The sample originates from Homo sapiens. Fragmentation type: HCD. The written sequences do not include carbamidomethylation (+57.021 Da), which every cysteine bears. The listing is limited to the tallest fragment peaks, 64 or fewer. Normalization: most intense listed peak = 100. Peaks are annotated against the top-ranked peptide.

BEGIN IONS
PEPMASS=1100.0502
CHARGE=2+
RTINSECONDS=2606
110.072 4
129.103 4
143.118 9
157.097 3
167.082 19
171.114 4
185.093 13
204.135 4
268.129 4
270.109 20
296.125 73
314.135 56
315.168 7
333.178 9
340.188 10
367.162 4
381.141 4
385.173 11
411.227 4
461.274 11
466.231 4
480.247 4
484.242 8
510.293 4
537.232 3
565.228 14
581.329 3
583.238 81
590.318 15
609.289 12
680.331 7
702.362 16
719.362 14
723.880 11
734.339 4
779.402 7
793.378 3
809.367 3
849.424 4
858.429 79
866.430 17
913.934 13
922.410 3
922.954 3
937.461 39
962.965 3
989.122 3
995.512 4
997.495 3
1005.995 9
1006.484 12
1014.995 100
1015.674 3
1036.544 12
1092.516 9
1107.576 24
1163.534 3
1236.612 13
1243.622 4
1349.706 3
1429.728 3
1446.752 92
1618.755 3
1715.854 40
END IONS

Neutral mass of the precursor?
From (m/z − 1.00728) × 2 we get 2198.086 Da.

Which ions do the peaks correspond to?
- y19++, 1014.995
- y13+, 1446.752
- internal PSEPGD, 583.238
- y16++, 858.429
- internal PSE-H2O, 296.125
- internal PSE, 314.135
- y16+, 1715.854
- y8+, 937.461
- y10+, 1107.576
- internal PGD, 270.109
- internal PS-H2O, 167.082
- y7+, 866.430
- y5+, 590.318
- y6+, 719.362
- y11+, 1236.612
- internal PS, 185.093
- y19-NH3++, 1006.484
- y9+, 1036.544
- internal PGDPLE, 609.289
- y13++, 723.880
- y4+, 461.274
- internal PLE, 340.188
- y19-H2O++, 1005.995
- b11+, 1092.516
- a2+, 143.118
- y3+, 333.178
- b5+, 484.242
- y3-H2O+, 315.168
- y2+, 204.135
- y1-H2O+, 129.103
- internal PLEAV, 510.293
- b5-H2O+, 466.231
- b2+, 171.114
- internal PLEA, 411.227
- y16-H2O++, 849.424
- internal PGDPL, 480.247
- internal PGDP, 367.162
- y17++, 922.954
- internal PS-CO, 157.097
- y12+, 1349.706
- y13-NH3+, 1429.728
- internal PLEAVA, 581.329

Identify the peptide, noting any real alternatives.
AVPSEPGDPLEAVAFEEKEGK 99%

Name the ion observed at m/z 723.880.
Peak at m/z 723.880, assigned y13++: the last 13 residues (PLEAVAFEEKEGK), charge 2+.

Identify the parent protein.
Tyrosine 3-monooxygenase (TH, P07101), residues 90 to 110.